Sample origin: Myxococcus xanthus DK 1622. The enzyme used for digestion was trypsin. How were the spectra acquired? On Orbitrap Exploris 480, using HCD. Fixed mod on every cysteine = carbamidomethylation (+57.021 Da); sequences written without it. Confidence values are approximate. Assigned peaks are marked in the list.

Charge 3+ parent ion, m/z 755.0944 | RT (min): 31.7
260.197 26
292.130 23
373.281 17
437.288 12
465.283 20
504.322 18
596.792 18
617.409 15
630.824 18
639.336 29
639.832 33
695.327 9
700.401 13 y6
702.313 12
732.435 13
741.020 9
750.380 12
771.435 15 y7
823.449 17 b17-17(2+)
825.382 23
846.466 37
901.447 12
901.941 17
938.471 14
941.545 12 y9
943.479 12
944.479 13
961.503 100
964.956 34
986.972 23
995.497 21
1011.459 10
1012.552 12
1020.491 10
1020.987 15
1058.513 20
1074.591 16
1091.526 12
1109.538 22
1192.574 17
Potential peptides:
  VEGDVKLPQSVVAGIAVTPLDR	60%
Precursor neutral mass: 2262.261 Da